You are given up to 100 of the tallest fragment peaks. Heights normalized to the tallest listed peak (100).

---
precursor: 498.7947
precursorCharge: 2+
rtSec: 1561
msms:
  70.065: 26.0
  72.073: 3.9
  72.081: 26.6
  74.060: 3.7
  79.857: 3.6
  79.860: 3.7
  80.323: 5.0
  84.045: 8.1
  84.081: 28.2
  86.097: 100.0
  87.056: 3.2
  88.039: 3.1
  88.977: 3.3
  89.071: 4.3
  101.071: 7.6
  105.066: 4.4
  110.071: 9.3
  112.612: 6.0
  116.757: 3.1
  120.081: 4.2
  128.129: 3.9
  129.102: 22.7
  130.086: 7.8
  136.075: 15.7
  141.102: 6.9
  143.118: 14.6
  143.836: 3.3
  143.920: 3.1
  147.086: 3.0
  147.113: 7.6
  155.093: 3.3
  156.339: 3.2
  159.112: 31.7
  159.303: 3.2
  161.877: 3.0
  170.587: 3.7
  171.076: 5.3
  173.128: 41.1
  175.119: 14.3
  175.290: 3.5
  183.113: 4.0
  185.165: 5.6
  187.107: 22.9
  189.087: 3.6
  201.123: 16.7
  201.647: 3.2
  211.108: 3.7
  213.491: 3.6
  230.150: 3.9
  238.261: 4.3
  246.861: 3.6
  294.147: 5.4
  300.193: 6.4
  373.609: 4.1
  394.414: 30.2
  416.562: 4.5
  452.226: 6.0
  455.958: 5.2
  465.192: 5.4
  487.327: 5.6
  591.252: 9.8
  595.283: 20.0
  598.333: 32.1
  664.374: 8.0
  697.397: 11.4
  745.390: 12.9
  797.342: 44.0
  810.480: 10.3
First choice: SVLVSAGHVK
Estimated confidence: 90%
Next best: n/a
Precursor error: -1.5 ppm | Bonds covered: 4 of 9 | Order taken from the database: S1-V2, S5-V9
Peak assignments: 147.113 y1 +K | 598.333 y6 | 697.397 y7 +V | 810.480 y8 +L | 187.107 b2 +SV | 300.193 b3 +L | 129.102 y1-H2O | 130.086 y1-NH3 | 159.112 a2 | 72.081 immonium V | 84.081 immonium K-NH3 | 86.097 immonium L/I | 110.071 immonium H

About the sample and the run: The sample derives from Schistosoma mansoni. Experimental condition: material: esophageal fragment of adult worm; time: adult, 45 days after mouse infection. Digestion: trypsin. Instrument used: Q Exactive HF.